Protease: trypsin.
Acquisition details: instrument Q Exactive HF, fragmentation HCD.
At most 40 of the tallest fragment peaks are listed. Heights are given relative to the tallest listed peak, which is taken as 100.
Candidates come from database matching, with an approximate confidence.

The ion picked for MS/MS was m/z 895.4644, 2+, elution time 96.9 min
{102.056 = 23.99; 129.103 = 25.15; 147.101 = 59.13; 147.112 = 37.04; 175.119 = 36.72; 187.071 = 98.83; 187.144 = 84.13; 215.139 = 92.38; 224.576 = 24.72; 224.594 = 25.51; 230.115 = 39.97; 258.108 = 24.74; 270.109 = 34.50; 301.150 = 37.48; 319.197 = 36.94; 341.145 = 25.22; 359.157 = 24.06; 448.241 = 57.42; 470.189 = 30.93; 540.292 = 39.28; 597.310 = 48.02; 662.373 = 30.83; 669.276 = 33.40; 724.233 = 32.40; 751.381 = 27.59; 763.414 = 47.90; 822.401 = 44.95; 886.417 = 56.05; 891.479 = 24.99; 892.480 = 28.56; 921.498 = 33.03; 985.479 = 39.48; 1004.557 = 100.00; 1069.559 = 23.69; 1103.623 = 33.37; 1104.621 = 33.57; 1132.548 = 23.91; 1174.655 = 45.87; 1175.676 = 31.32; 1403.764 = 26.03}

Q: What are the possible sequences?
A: EAGETQAVLQTTIEATK (very strong, 99%)

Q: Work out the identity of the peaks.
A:
y9+: 1004.557
y4+: 448.241
y7+: 763.414
y11+: 1174.655
a3+: 230.115
internal TQA: 301.150
y1+: 147.112
y3+: 319.197
y10+ M+1: 1104.621
b7-H2O+: 669.276
y10+: 1103.623
b5-H2O+: 470.189
y6+: 662.373
y13+: 1403.764
internal ETQ-H2O: 341.145
y1-H2O+: 129.103
y8+: 891.479
b3+: 258.108
internal ETQ: 359.157
a1+: 102.056

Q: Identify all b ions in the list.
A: b3.

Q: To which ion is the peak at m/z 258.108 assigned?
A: The m/z 258.108 peak is b3+, meaning the first 3 residues (EAG), charge 1+.

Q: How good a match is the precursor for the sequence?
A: Computed m/z 895.4625, giving +2.1 ppm error.